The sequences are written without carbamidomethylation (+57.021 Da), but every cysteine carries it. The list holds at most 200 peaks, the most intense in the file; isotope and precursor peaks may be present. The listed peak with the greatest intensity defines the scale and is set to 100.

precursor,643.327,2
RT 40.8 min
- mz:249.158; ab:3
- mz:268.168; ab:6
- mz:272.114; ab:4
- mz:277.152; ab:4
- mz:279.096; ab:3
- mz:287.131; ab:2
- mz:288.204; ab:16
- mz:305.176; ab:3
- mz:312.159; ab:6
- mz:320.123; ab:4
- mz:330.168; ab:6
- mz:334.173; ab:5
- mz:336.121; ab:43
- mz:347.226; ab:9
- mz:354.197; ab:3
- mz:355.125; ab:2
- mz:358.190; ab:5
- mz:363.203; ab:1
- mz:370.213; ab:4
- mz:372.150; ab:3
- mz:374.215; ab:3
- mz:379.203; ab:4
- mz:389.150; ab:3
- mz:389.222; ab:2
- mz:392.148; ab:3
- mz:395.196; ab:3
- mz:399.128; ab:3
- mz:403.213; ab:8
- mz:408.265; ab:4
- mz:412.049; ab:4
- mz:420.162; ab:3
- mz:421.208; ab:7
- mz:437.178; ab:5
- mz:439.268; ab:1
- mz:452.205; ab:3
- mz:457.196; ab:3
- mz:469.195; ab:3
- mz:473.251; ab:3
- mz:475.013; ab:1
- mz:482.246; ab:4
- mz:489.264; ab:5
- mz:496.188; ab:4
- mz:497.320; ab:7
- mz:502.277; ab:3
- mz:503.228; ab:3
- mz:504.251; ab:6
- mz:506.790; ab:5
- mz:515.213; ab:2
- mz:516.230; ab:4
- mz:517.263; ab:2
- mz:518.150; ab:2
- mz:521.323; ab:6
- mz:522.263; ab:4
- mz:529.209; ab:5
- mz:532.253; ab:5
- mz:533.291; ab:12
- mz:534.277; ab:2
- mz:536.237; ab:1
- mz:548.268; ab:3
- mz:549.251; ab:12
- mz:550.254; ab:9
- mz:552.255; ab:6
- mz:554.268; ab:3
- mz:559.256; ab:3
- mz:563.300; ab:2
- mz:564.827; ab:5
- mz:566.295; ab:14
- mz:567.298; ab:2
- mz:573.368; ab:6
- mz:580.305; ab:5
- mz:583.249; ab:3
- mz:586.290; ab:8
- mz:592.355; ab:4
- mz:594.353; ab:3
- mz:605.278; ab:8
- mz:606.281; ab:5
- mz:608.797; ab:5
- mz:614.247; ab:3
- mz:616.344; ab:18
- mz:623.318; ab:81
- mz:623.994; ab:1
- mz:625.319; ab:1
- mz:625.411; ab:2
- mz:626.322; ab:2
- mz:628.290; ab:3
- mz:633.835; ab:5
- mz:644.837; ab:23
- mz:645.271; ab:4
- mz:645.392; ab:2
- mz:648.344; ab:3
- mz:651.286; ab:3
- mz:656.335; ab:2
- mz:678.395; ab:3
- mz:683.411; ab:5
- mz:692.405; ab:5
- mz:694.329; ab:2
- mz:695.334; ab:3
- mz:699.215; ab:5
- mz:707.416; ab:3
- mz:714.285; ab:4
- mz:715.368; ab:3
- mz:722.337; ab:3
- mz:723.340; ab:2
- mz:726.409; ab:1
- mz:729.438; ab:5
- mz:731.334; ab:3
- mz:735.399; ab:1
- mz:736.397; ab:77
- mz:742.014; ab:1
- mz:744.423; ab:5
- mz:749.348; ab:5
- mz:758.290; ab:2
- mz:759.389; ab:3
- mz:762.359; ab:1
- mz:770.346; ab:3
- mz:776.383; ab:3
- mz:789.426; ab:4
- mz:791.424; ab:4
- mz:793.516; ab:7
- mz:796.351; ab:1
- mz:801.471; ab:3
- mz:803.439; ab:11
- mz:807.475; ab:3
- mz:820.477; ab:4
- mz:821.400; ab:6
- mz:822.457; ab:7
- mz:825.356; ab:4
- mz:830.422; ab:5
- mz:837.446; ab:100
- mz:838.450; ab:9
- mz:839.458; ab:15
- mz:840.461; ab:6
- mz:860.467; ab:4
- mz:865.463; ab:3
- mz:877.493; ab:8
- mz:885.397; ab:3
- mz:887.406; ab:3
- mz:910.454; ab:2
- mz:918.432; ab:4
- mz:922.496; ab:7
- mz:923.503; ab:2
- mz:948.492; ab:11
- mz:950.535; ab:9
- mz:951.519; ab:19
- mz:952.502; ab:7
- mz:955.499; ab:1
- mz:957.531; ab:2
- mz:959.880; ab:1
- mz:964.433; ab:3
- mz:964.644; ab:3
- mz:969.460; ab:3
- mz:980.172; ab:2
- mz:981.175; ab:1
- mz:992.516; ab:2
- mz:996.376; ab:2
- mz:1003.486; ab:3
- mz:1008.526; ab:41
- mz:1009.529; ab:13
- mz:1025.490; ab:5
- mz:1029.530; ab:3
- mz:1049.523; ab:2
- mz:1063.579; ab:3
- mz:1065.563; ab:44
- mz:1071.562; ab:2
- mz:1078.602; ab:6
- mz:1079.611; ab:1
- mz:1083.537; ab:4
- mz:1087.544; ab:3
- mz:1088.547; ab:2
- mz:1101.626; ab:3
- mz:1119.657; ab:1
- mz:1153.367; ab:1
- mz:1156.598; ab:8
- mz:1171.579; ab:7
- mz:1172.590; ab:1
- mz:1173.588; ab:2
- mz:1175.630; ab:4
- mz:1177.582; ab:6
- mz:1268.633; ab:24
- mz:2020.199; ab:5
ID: GYDITLGYDLR
Assignment confidence: firm, 99%
PTMs: none | Elemental formula: C58H88N14O19 | Monoisotopic mass: 1284.6350 Da | Explained intensity: 35% | Bonds covered: 7 of 10 | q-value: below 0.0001 | Taxon: Flavobacterium johnsoniae | Measured neutral mass: 1284.639 Da
Peaks accounted for: 279.096 [internal YD], 288.204 [y2], 312.159 [y5^2], 330.168 [internal DIT], 336.121 [b3], 566.295 [y4], 567.298 [y4 isotope], 623.318 [y5], 736.397 [y6], 837.446 [y7], 838.450 [y7 isotope], 950.535 [y8], 1065.563 [y9]

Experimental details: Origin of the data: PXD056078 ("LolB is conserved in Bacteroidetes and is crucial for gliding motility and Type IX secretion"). Material from Flavobacterium johnsoniae was analysed. Protease for the digest: trypsin. MS instrument: timsTOF Pro.